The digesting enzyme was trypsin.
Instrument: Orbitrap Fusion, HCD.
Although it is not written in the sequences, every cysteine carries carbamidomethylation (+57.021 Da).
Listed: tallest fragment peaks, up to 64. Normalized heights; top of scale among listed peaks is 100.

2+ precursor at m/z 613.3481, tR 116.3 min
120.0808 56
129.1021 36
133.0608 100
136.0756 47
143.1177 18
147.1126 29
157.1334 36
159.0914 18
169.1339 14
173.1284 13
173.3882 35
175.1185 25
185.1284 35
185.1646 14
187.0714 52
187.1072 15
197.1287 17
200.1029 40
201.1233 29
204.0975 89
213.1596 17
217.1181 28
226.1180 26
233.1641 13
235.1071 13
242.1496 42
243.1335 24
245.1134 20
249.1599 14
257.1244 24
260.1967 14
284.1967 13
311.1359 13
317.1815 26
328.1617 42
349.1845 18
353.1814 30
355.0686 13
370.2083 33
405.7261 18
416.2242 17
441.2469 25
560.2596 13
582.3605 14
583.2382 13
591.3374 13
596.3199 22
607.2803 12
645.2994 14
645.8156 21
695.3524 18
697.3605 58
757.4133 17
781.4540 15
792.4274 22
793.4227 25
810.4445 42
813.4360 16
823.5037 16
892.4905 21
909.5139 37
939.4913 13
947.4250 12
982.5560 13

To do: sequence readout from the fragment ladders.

Precursor neutral mass is 1224.682 Da (m/z 613.3481, charge state 2+).

y series, C-terminal residue first, counted from water plus a proton (19.018):
y1 133.0608: +114.0430 = N
y2 204.0975: +71.0367 = A
y3 317.1815: +113.0840 = L/I
What remains between the final y ion and the whole peptide (MH+)? 908.51 = an unread stretch

b-ion ladder, read starting at the N-terminus, from a single proton (1.007):
b2 200.1029: +199.0956 = tentatively A + Q, order unknown
b3 328.1617: +128.0588 = Q
b4 441.2469: +113.0852 = L/I
b6 697.3605: +256.1136 = possibly Q + Q
b7 810.4445: +113.0840 = L/I
b8 909.5139: +99.0694 = V
MH+ minus water minus the last b ion: 298.16 = an unread stretch

These singly charged ions give only part of the sequence: [199.0956 Da]QL[256.1136 Da]LVLAN. Leu and Ile weigh the same, so both are written L.

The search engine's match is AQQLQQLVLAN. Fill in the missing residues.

199.0956 = AQ (calculated 199.096)
256.1136 = QQ (calculated 256.117)
Its calculated mass is 1224.683 Da, and the precursor gives 1224.682.

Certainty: 99%
Peak identities:
y1	133.0608
y2-NH3	187.0714
b2	200.1029
y2	204.0975
int. VLA	284.1967
b3-NH3	311.1359
y3	317.1815
b3	328.1617
int. QQL	370.2083
b4	441.2469
b6	697.3605
b7-NH3	793.4227
b7	810.4445
b8-NH3	892.4905
b8	909.5139